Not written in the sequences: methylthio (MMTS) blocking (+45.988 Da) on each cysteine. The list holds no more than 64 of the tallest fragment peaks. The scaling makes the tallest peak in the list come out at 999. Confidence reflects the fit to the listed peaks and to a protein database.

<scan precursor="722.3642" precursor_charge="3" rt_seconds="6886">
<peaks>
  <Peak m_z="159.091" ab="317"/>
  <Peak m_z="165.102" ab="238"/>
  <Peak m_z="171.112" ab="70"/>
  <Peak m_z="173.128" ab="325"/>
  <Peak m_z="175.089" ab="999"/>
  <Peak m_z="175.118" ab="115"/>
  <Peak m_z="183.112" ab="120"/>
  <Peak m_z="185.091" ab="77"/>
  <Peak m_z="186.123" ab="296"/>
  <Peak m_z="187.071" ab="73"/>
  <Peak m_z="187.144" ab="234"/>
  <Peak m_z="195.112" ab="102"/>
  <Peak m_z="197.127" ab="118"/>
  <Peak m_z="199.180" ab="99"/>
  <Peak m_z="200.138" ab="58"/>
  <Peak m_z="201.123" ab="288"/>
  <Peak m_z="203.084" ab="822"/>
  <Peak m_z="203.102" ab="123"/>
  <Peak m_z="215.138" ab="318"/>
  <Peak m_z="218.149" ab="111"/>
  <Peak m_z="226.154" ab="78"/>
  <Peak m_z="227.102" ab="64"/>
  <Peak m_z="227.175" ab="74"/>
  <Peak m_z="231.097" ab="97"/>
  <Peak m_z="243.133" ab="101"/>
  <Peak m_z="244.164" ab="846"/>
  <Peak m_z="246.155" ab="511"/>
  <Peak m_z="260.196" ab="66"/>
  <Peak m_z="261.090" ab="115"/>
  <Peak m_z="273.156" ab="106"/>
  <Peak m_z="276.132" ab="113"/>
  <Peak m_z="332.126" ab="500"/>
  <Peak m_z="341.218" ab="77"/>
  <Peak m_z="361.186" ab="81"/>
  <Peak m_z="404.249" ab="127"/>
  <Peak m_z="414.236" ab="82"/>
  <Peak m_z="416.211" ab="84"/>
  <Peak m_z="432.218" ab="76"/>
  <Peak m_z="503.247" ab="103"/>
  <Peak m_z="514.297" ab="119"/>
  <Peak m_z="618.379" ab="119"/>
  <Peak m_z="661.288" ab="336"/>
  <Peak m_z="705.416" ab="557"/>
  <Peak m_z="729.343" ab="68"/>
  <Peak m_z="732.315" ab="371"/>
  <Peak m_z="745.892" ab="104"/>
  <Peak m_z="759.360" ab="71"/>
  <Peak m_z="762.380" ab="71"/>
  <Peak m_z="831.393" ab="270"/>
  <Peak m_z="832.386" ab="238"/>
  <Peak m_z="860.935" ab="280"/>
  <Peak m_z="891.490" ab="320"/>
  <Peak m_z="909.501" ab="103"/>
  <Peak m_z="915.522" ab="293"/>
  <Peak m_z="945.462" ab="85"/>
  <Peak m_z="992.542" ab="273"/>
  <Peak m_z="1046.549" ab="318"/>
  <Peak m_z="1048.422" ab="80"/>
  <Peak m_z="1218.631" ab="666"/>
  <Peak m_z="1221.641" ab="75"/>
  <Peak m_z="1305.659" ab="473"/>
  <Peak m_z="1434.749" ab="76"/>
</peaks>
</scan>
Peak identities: a2 (175.089), b2 (203.084), y11 (1218.631), y7 (705.416), b3 (332.126), y12 (1305.659), b7 (732.315), int(SI-CO) (173.128), y8 (891.490), int(LT) (215.138), immonium W (159.091), int(GK) (186.123), int(SI) (201.123), y16²⁺ (860.935), y9 (992.542), int(LT-CO) (187.144), y4 (404.249), int(TE-CO) (203.102), int(SI-H2O) (183.112), y6 (618.379), int(LT-H2O) (197.127), int(ME) (261.090), int(GKS) (273.156), y14²⁺ (745.892), int(EL) (243.133), int(TE) (231.097), int(TEGK) (416.211), int(SP) (185.091), int(EG) (187.071), int(LG) (171.112), y2 (260.196), int(PE) (227.102)
Best candidate: AMELTEGKSPETWSTLGSIK - very strong
Modifications: none
Precursor error: -0.7 ppm
Cleavages seen: 13 of 19
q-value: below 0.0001
Taxon: Saccharomyces cerevisiae
Neutral mass: 2164.071 Da
Residues whose order the peaks leave open: A1-M2, T5-E6, P10-E11, T15-L16, G17-S18, I19-K20

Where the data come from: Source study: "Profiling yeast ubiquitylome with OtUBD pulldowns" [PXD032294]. organism=Saccharomyces cerevisiae. Digestion enzyme: trypsin. The measurements were made on Q Exactive.